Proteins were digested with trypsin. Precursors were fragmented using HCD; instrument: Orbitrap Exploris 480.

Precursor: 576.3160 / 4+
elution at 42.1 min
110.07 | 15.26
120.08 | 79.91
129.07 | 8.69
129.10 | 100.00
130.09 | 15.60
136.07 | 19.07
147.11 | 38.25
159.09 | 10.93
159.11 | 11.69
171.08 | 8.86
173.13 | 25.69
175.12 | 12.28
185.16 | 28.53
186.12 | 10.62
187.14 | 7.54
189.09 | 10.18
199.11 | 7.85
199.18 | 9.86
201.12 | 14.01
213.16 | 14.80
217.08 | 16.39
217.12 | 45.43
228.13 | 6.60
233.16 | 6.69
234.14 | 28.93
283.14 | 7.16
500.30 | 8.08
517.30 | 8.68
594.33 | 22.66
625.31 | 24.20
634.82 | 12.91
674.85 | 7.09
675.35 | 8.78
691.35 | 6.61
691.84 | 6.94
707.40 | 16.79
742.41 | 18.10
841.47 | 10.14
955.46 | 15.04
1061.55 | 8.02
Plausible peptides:
  ASIQKDVVLVGMGDKVELWSK (0.90)
Modifications: none
Chemical formula: C103H172N26O31S
Precursor mass error: -2.3 ppm
Explained intensity: 43%
Stretches of unproven order: A1-V7, G11-M12, G13-W19
Annotated peaks:
m/z 129.10: y1-H2O
m/z 130.09: y1-NH3
m/z 147.11: y1
m/z 159.09: imm. W
m/z 217.12: y2-NH3
m/z 234.14: y2
m/z 625.31: y11^2+
m/z 674.85: y12^2+
m/z 675.35: y12^2+ 13C
m/z 742.41: b7
m/z 841.47: b8
m/z 1061.55: y9